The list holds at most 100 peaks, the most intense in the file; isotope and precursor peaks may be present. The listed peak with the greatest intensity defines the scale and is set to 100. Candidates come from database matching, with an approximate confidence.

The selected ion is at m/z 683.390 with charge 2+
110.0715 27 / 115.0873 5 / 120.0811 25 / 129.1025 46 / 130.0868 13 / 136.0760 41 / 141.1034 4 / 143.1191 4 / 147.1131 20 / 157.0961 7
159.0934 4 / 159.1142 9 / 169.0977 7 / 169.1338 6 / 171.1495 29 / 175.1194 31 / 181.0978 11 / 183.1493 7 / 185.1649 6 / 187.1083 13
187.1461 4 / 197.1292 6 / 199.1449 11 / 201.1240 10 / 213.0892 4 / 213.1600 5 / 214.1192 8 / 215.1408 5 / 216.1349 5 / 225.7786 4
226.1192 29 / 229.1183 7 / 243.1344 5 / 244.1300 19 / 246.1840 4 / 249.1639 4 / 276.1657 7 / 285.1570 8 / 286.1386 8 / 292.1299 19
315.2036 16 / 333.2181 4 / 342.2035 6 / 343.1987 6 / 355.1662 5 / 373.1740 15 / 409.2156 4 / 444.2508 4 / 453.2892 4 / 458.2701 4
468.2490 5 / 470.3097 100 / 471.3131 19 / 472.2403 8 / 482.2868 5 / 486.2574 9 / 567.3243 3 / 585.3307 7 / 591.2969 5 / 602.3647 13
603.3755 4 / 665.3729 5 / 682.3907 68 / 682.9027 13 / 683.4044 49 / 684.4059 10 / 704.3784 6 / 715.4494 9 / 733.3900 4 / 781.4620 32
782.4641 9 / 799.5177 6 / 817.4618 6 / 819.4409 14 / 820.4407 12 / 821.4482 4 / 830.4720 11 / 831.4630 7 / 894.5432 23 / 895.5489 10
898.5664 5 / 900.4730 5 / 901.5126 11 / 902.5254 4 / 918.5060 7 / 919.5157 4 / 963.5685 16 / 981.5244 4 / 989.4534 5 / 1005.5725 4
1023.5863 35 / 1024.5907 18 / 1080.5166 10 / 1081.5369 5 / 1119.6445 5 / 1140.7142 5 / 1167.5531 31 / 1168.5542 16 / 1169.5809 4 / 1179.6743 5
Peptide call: VSGVEIVPDPVVR
Confidence: 99%
Lower-ranked matches: none
Monoisotopic mass: 1364.7664 Da
Explained intensity: 35%
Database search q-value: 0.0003
Measured neutral mass: 1364.765 Da
Stretches of unproven order: V1-S2, V7-D9, P10-V12
Ions assigned: 470.3097 y4, 1023.5863 y9, 781.4620 y7, 175.1194 y1, 226.1192 b3-H2O, 894.5432 y8, 471.3131 y4 isotope, 244.1300 b3, 1024.5907 y9 isotope, 315.2036 a4, 373.1740 internal SGVE, 187.1083 b2, 895.5489 y8 isotope, 159.1142 a2, 782.4641 y7 isotope, 472.2403 b5, 286.1386 internal GVE, 585.3307 b6, 169.0977 b2-H2O, 343.1987 b4, 342.2035 internal VEI, 216.1349 a3, 1179.6743 y11, 1005.5725 y9-H2O

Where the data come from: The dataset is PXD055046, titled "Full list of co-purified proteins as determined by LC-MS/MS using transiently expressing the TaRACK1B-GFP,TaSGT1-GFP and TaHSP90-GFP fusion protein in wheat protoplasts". Taxon: Triticum aestivum. The sample: material: protoplasts; genotype: transient expression of TaSGT1-GFP; treatment: bait TaSGT1-GFP; time: 16 h after transfection; extract: immunoprecipitation eluate. The digestion used trypsin. Acquired with HCD fragmentation.